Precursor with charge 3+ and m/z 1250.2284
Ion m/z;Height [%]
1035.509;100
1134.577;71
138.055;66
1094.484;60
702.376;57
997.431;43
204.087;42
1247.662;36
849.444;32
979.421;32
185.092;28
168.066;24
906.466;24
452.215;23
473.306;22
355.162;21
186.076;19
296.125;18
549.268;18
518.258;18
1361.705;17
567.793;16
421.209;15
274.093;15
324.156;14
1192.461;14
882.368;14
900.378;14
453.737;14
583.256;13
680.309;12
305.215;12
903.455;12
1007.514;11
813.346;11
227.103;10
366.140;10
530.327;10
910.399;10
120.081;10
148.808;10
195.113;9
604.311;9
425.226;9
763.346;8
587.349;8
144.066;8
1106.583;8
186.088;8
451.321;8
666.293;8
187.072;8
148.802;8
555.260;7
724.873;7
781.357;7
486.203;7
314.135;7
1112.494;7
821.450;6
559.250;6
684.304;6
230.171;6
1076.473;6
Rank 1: (tmtpro)-PAGGDFGEVLNSTANATSTMTTEPPPEQMTES(ph)P
ID confidence: tentative, 60%
Other possibilities: (tmtpro)-PAGGDFGEVLNSTANATSTMTTEPPPEQMT(ph)ESP (doubtful, 30%)
The site of the modification is ambiguous.
From protein: Tumor protein D52 (Tpd52, Q62393) | Precursor neutral mass: 3747.663 Da
Matched peaks under the best match: 1035.509 is b8 | 1134.577 is b9 | 1094.484 is y10-H3PO4 | 702.376 is b5 | 997.431 is y9-H3PO4 | 1247.662 is b10 | 849.444 is b6 | 185.092 is y2-H3PO4 | 906.466 is b7 | 452.215 is internal PPEQ | 473.306 is b2 | 355.162 is internal PEQ | 549.268 is internal PPPEQ | 1361.705 is b11 | 421.209 is internal EPPP | 324.156 is internal EPP | 1192.461 is y10 | 900.378 is y8-H3PO4 | 583.256 is internal PPEQM | 680.309 is internal PPPEQM | 305.215 is tag ion | 1007.514 is a8 | 227.103 is internal EP | 530.327 is b3 | 120.081 is imm F | 195.113 is internal PP | 587.349 is b4 | 1106.583 is a9 | 186.088 is internal AN | 187.072 is internal GE | 486.203 is internal PEQM | 314.135 is y3-H3PO4 | 821.450 is a6 | 684.304 is internal PPEQMT

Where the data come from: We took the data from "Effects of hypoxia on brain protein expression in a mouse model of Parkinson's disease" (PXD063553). Sample source (organism): Mus musculus. Peptides were produced with trypsin as the protease. The technique used to fragment the peptides was HCD.